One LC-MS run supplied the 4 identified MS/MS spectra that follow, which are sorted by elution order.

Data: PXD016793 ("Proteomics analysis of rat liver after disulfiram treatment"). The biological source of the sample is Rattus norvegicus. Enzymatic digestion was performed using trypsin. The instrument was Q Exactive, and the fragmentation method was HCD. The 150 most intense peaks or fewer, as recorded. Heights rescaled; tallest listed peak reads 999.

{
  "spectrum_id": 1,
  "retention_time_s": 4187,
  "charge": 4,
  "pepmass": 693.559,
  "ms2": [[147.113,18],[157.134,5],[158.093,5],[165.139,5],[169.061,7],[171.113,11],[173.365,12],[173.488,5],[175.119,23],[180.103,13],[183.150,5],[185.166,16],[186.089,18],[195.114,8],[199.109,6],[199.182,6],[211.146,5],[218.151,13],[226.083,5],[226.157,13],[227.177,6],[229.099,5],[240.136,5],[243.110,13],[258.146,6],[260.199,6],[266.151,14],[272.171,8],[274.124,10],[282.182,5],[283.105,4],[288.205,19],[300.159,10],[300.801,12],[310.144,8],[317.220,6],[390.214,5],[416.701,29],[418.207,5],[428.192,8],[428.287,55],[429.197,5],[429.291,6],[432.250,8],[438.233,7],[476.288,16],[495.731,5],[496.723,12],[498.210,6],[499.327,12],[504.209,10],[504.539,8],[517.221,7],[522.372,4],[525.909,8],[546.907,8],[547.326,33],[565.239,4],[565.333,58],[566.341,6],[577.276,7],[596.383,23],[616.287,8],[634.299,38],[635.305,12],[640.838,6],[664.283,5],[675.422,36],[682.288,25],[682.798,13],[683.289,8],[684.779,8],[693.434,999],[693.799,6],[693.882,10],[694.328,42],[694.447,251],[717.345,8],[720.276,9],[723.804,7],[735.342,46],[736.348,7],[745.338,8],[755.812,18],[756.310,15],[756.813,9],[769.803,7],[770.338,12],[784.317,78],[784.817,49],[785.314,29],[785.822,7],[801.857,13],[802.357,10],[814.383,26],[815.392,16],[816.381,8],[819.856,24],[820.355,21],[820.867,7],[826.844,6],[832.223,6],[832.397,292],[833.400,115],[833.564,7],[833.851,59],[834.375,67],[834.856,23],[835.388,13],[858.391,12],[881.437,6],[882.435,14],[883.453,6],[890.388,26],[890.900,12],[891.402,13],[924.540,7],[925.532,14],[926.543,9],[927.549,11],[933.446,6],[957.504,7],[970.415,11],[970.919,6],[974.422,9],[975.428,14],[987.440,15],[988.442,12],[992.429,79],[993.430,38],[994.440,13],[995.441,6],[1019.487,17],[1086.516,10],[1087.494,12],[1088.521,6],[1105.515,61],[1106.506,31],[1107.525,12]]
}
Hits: {"KPPDAGGC(cam)VHGDGDM(ox)GVLC(cam)PTGC(cam)ELR": "99%"}
Share of listed intensity explained: 36%; Protein: Fibrinogen beta chain (Fgb, P14480); Residues: 76-101; Protein's organism: Rattus norvegicus; Stretches of unproven order: K1-P2, P3-D4, A5-H10, G11-D14, C23-E24
Assigned peaks:
- 175.119: y1
- 288.205: y2
- 577.276: y4
- 634.299: y5
- 735.342: y6
- 832.397: y7
- 416.701: y7++
- 992.429: y8
- 496.723: y8++
- 1105.515: y9
- 226.157: b2
- 438.233: b4
- 1019.487: b10
- 682.288: b14++
- 755.812: b15++
- 504.209: b15+++
- 784.317: b16++
- 833.851: b17++
- 890.388: b18++
- 970.415: b19++
- 158.093: y1-NH3
- 616.287: y5-H2O
- 717.345: y6-H2O
- 814.383: y7-H2O
- 974.422: y8-H2O
- 1087.494: y9-H2O
- 171.113: internal PT-CO
- 186.089: internal AGG
- 195.114: internal PP
- 199.109: internal PT
- 274.124: internal LC(cam)
- 504.539: b15+++ M+1
- 635.305: y5 M+1
- 736.348: y6 M+1
- 756.310: b15++ M+1
- 756.813: b15++ M+2
- 784.817: b16++ M+1
- 785.314: b16++ M+2
- 785.822: b16++ M+3
- 815.392: y7-H2O M+1
- 833.400: y7 M+1
- 970.919: b19++ M+1
- 993.430: y8 M+1
- 994.440: y8 M+2
- 995.441: y8 M+3

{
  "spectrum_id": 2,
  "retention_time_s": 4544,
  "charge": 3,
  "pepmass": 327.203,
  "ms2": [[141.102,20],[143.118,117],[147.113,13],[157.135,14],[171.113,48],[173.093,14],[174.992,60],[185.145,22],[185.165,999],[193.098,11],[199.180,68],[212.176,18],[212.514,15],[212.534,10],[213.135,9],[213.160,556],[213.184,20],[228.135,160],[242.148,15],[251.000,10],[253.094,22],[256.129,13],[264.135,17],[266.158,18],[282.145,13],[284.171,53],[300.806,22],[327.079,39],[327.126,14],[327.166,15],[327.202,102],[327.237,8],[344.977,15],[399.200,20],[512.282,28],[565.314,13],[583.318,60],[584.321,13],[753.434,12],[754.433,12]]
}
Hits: {"LIGLALDHK": "90%"}
Share of listed intensity explained: 15%; Protein: Solute carrier family 43, member 1 (Slc43a1, A0A8I6A4J7); Residues: 278-286; Protein's organism: Rattus norvegicus; Stretches of unproven order: G3-L4
Assigned peaks:
- 147.113: y1
- 284.171: y2
- 399.200: y3
- 512.282: y4
- 583.318: y5
- 753.434: y7
- 565.314: y5-H2O
- 199.180: a2
- 327.202: parent+++
- 584.321: y5 M+1
- 754.433: y7 M+1

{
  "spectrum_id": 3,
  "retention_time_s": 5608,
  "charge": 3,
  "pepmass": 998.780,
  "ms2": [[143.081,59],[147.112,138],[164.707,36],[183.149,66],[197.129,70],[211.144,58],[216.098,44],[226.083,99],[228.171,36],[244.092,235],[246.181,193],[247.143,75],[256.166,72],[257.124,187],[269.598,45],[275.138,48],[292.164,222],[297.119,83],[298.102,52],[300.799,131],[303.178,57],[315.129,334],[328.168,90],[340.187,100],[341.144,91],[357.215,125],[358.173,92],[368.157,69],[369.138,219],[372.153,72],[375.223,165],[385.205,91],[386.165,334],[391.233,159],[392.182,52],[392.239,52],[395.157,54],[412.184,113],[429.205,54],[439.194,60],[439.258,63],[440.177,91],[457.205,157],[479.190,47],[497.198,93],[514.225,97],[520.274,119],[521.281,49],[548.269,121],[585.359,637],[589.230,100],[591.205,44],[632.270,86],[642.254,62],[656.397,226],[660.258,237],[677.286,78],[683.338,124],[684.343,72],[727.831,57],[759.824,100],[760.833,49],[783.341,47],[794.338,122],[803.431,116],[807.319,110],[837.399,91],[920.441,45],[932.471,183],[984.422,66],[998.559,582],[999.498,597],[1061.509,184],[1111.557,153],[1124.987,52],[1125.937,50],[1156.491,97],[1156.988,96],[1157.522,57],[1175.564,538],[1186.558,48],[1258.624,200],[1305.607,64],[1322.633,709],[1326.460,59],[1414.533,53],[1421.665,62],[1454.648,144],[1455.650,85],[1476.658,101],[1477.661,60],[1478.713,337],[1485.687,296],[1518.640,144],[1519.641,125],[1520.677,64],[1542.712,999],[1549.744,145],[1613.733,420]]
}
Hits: {"YKVEYPVMYSTDPENGHM(ox)FNC(cam)IQR": "90%"}
Share of listed intensity explained: 15%; Protein: Microsomal glutathione S-transferase 3 (Mgst3, D4ADS4); Residues: 105-128; Protein's organism: Rattus norvegicus; Stretches of unproven order: Y1-K2, P6-D12, P13-H17, F19-I22, Q23-R24
Assigned peaks:
- 303.178: y2
- 837.399: y6
- 984.422: y7
- 1518.640: y12
- 759.824: y12++
- 1156.491: y19++
- 292.164: b2
- 391.233: b3
- 520.274: b4
- 683.338: b5
- 1476.658: b12
- 920.441: y7-CH4SO
- 1454.648: y12-CH4SO
- 727.831: y12-CH4SO++
- 275.138: b2-NH3
- 392.239: b3 M+1
- 521.281: b4 M+1
- 684.343: b5 M+1
- 1156.988: y19++ M+1
- 1455.650: y12-CH4SO M+1
- 1477.661: b12 M+1
- 1519.641: y12 M+1

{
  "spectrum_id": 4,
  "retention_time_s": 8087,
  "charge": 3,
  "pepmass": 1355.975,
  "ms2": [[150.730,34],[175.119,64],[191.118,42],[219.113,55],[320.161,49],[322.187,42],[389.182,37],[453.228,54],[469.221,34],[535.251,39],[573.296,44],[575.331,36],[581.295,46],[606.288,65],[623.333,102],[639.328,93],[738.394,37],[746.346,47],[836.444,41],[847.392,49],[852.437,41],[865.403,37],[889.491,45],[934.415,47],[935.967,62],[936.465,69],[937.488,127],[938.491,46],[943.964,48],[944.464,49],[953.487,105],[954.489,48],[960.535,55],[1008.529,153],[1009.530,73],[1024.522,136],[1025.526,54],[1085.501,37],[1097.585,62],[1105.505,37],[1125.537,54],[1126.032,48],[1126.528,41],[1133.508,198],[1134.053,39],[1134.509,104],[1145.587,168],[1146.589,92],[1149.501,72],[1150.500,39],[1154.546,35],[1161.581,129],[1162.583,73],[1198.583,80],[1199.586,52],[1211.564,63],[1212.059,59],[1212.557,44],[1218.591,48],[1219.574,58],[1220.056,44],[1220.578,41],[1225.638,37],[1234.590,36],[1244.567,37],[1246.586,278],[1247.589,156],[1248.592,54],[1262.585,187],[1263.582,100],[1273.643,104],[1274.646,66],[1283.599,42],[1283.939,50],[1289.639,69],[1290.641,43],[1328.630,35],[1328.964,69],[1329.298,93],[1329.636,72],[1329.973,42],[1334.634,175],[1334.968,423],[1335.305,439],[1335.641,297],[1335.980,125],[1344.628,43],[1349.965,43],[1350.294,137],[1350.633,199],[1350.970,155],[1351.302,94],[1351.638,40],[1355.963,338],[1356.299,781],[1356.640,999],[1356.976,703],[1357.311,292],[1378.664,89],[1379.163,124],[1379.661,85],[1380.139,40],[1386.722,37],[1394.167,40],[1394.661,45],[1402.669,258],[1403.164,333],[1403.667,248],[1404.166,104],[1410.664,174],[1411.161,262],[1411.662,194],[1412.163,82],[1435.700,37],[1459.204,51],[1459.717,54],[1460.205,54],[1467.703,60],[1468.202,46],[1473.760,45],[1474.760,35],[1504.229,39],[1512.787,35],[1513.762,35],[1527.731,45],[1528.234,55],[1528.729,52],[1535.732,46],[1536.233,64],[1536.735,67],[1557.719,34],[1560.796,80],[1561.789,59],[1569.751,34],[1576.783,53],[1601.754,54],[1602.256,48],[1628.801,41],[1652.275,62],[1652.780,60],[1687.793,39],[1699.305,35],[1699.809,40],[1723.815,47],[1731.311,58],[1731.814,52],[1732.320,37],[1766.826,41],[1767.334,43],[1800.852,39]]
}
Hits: {"AFTSQASATMHLPATIGDYTDFYSSLQHATNVGIM(ox)FR": "95%"}
Share of listed intensity explained: 60%; Protein: Fumarylacetoacetase (Fah, P25093); Residues: 106-142; Protein's organism: Rattus norvegicus; Stretches of unproven order: A1-F2, S4-Q5, S7-T9, P13-I16, G17-D18, Y19-D21, F22-Y23, S24-L26, G33-I34
Assigned peaks:
- 175.119: y1
- 322.187: y2
- 469.221: y3
- 639.328: y5
- 738.394: y6
- 852.437: y7
- 953.487: y8
- 1024.522: y9
- 1161.581: y10
- 581.295: y10++
- 1289.639: y11
- 1576.783: y14
- 943.964: y16++
- 1410.664: y25++
- 1535.732: y27++
- 219.113: b2
- 320.161: b3
- 535.251: b5
- 606.288: b6
- 865.403: b9
- 1133.508: b11
- 1246.586: b12
- 1628.801: b16
- 1800.852: b18
- 575.331: y5-CH4SO
- 889.491: y8-CH4SO
- 1097.585: y10-CH4SO
- 1225.638: y11-CH4SO
- 1512.787: y14-CH4SO
- 1378.664: y25-CH4SO++
- 389.182: b4-H2O
- 746.346: b8-H2O
- 847.392: b9-H2O
- 1380.139: b26-H2O++
- 191.118: a2
- 1105.505: a11
- 1218.591: a12
- 1334.634: parent-CH4SO+++
- 1349.965: parent-H2O+++
- 1350.294: parent-NH3+++
- 1355.963: parent+++
- 944.464: y16++ M+1
- 954.489: y8 M+1
- 1025.526: y9 M+1
- 1134.509: b11 M+1
- 1162.583: y10 M+1
- 1247.589: b12 M+1
- 1248.592: b12 M+2
- 1290.641: y11 M+1
- 1334.968: parent-CH4SO+++ M+1
- 1335.305: parent-CH4SO+++ M+2
- 1335.641: parent-CH4SO+++ M+3
- 1350.633: parent-NH3+++ M+1
- 1350.970: parent-NH3+++ M+2
- 1351.302: parent-NH3+++ M+3
- 1356.299: parent+++ M+1
- 1356.640: parent+++ M+2
- 1356.976: parent+++ M+3
- 1379.163: y25-CH4SO++ M+1
- 1379.661: y25-CH4SO++ M+2
- 1411.161: y25++ M+1
- 1411.662: y25++ M+2
- 1412.163: y25++ M+3
- 1536.233: y27++ M+1
- 1536.735: y27++ M+2